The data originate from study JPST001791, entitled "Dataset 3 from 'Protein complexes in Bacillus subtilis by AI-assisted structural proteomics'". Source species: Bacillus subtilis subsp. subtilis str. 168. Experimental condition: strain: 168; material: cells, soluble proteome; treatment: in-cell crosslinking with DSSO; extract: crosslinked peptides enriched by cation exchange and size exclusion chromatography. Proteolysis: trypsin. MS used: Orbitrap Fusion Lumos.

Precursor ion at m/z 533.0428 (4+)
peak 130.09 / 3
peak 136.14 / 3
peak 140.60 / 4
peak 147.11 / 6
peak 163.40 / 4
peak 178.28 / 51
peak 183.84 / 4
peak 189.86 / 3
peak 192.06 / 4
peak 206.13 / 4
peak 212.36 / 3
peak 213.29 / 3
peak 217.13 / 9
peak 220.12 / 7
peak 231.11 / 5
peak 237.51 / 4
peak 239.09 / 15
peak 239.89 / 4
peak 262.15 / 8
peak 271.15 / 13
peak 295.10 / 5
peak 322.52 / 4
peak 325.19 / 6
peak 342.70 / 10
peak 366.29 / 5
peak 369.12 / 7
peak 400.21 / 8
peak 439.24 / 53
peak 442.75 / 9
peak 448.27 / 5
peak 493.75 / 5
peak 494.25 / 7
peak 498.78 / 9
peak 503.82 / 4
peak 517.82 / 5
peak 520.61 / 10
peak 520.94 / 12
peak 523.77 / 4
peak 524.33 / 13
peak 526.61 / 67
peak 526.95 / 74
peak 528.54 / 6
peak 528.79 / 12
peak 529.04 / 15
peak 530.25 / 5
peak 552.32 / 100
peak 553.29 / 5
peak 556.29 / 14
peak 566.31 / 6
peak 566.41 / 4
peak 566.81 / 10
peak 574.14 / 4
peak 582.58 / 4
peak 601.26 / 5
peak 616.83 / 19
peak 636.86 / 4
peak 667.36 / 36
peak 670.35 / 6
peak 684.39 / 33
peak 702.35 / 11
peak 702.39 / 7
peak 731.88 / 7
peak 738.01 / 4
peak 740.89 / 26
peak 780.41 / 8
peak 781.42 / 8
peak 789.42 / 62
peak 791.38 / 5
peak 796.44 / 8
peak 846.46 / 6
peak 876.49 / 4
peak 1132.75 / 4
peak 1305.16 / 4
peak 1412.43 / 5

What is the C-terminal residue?
Lysine, i.e. K.

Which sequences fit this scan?
RNPALPFTTSTLQQEAARK
Posterior probability: 0.98

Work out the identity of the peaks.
{"147.11": "y(1)", "702.39": "y(6)", "566.31": "y(10)(2+)", "616.83": "y(11)(2+)", "667.36": "y(12)(2+)", "740.89": "y(13)(2+)", "789.42": "y(14)(2+)", "526.61": "y(14)(3+)", "271.15": "b(2)", "439.24": "b(4)", "220.12": "b(4)(2+)", "552.32": "b(5)", "325.19": "b(6)(2+)", "796.44": "b(7)", "130.09": "y(1)-NH3", "731.88": "y(13)-H2O(2+)", "780.41": "y(14)-H2O(2+)", "524.33": "a(5)", "528.54": "prec-H2O(4+)", "526.95": "y(14)(3+)+i", "528.79": "prec-H2O(4+)+i", "529.04": "prec-H2O(4+)+2i"}

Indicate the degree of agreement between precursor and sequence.
Calc. m/z 533.0420, error +1.5 ppm.

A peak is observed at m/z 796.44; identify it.
m/z 796.44 is b(7): the first 7 residues (RNPALPF), charge 1+.

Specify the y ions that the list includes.
y1, y6, y10, y11, y12, y13 and y14.